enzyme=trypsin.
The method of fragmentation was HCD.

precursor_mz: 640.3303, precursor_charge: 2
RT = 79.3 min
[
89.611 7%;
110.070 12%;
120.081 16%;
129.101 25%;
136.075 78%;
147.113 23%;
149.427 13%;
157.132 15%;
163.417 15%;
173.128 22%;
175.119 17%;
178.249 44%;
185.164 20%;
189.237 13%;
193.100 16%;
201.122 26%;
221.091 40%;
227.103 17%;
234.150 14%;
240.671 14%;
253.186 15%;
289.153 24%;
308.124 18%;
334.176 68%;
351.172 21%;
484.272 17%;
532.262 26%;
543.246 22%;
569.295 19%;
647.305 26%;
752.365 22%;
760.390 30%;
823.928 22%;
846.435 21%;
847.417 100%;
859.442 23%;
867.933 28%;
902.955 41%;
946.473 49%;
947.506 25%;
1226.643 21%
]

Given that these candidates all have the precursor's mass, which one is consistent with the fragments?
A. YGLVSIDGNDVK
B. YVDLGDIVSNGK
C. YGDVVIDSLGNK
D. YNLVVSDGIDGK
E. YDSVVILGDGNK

Answer: A, YGLVSIDGNDVK. Matches (b and y ions) = 8 for A, 1 for B, 2 for C, 1 for D and 1 for E.

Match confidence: 0.99
Marked peaks:
- 129.101: y1-H2O+
- 136.075: immonium Y
- 147.113: y1+
- 173.128: SI-CO internal
- 193.100: a2+
- 201.122: SI internal
- 221.091: b2+
- 334.176: b3+
- 532.262: y5+
- 647.305: y6+
- 760.390: y7+
- 847.417: y8+
- 946.473: y9+